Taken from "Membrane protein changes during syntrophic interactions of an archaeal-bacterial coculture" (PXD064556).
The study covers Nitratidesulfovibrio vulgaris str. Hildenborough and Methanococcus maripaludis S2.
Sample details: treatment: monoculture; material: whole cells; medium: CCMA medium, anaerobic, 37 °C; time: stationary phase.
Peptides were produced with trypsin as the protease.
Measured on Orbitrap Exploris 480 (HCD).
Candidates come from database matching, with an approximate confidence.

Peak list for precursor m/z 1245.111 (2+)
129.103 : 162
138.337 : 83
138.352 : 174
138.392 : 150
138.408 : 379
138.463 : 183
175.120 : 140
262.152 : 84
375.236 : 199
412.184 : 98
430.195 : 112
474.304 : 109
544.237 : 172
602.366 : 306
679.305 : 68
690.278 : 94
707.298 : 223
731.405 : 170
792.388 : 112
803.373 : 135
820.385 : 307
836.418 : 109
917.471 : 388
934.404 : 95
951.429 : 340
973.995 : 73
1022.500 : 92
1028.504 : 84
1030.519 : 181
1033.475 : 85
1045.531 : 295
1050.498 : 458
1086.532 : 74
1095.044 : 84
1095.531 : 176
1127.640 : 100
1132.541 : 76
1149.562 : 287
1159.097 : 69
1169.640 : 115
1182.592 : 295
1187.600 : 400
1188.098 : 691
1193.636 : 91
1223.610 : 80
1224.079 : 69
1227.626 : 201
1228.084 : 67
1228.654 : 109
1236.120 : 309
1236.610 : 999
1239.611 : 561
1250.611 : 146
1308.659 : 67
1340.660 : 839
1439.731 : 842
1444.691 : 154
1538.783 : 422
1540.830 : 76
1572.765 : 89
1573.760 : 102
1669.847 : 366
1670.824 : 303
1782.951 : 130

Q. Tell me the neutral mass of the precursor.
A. The value is 2488.207 Da, the product of (m/z − 1.00728) and 2.

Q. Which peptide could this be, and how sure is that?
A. DGKENYLMVVTGHQGEEGAVLSR
Match confidence: almost certain

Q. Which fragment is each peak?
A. 1236.610 -> precursor-17(2+), 1439.731 -> y14, 1340.660 -> y13, 1188.098 -> y22(2+) 13C, 1239.611 -> y12, 1050.498 -> b9, 1538.783 -> y15, 1187.600 -> y22(2+), 917.471 -> y9, 1669.847 -> y16, 951.429 -> b8, 1236.120 -> precursor-18(2+), 820.385 -> b7, 602.366 -> y6, 1182.592 -> y11, 1045.531 -> y10, 1149.562 -> b10, 707.298 -> b6, 375.236 -> y3, 1030.519 -> y19(2+), 544.237 -> b5, 731.405 -> y7, 1444.691 -> b13, 1250.611 -> b11, 175.120 -> y1, 792.388 -> a7, 430.195 -> b4, 474.304 -> y4, 1573.760 -> b14 13C, 412.184 -> b4-18, 934.404 -> b8-17, 690.278 -> b6-17, 1022.500 -> a9, 1572.765 -> b14, 1033.475 -> b9-17, 1095.044 -> y20(2+), 262.152 -> y2, 1028.504 -> y10-17, 1132.541 -> b10-17, 1086.532 -> y20-17(2+), 1159.097 -> y21(2+), 679.305 -> a6

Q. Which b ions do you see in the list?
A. b4, b5, b6, b7, b8, b9, b10, b11, b13 and b14.

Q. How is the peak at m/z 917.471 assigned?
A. The signal at m/z 917.471 is annotated y9: the last 9 residues (GEEGAVLSR), charge 1+.